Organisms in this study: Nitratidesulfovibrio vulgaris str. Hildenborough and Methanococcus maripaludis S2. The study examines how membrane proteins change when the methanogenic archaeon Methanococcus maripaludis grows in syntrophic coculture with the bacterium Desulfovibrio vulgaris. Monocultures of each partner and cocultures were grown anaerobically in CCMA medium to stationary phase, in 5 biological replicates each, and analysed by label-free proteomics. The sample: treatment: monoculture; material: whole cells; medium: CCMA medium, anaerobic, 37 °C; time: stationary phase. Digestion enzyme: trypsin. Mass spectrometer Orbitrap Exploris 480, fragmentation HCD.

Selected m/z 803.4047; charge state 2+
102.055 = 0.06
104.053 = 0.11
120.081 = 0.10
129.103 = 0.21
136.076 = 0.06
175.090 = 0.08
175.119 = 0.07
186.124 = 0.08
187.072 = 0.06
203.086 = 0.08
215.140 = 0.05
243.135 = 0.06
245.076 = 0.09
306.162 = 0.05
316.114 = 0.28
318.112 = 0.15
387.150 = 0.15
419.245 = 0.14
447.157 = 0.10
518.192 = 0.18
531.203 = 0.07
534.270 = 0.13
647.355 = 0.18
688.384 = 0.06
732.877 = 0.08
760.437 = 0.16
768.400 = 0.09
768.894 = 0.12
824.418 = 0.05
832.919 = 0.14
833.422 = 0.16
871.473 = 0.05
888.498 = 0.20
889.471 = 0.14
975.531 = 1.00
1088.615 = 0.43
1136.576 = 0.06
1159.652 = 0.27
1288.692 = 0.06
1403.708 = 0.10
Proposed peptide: MADEAISQILDLMR - confident, 99%
Modified residues: none | Precursor mass error: +2.9 ppm | Cleavages seen: 12 of 13 | From protein: 5,10-methenyltetrahydromethanopterin hydrogenase (hmd, Q6M0Z1) | Termini: one end was not made by the enzyme | Order not fixed by the main ion series: M1-A2
Labelled peaks:
175.12,y1
306.16,y2
419.25,y3
534.27,y4
647.36,y5
760.44,y6
888.50,y7
975.53,y8
1088.62,y9
1159.65,y10
1288.69,y11
1403.71,y12
203.09,b2
318.11,b3
447.16,b4
518.19,b5
871.47,y7-NH3
175.09,a2
187.07,int. AD
245.08,int. DE
316.11,int. ADE
387.15,int. ADEA
102.06,Imm-E
104.05,Imm-M